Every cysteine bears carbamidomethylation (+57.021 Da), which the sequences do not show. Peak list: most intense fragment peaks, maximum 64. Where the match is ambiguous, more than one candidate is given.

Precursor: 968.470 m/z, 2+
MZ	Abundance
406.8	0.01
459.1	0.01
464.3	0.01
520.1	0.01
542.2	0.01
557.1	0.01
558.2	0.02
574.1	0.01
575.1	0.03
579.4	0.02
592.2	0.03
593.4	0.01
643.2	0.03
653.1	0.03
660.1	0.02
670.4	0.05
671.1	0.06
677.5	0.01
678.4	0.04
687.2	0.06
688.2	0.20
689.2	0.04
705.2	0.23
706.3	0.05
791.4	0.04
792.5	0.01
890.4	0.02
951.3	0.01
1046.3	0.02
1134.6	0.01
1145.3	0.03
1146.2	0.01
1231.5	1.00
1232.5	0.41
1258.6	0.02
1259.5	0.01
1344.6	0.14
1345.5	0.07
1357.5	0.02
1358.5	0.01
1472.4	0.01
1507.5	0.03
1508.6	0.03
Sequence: ANDQYLPPFVIVDDSDK - 0.99
Molecular formula: C87H130N20O30 | Calculated monoisotopic mass: 1934.9262 Da | Explained intensity: 85% | Bond coverage: 6 of 16 | From protein: phosphoglycerate mutase (2,3-diphosphoglycerate-independent) (Os05g0482700, B9FKT5) | Residues: 253-269 | Species: Oryza sativa | Precursor neutral mass: 1934.925 Da | Residues whose order the peaks leave open: A1-Y5, P7-F9, D13-K17
Identified fragments: 1231.5 [y11]; 1232.5 [y11 M+1]; 705.2 [b6]; 688.2 [b6-NH3]; 1344.6 [y12]; 1345.5 [y12 M+1]; 687.2 [b6-H2O]; 706.3 [b6 M+1]; 791.4 [y7]; 678.4 [y6]; 689.2 [b6-NH3 M+1]; 1145.3 [b10]; 592.2 [b5]; 575.1 [b5-NH3]; 1258.6 [b11]; 660.1 [y6-H2O]; 579.4 [y5]; 890.4 [y8]; 1259.5 [b11 M+1]; 1146.2 [b10 M+1]; 792.5 [y7 M+1]

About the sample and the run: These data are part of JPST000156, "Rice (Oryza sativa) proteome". Species of origin: Oryza sativa. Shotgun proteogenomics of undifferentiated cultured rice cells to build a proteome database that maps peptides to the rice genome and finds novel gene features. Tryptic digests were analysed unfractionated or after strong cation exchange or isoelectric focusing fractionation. Protease: trypsin. Which instrument and fragmentation? LTQ Orbitrap and CID. Fragment masses are of low resolution, good to about 0.5 m/z.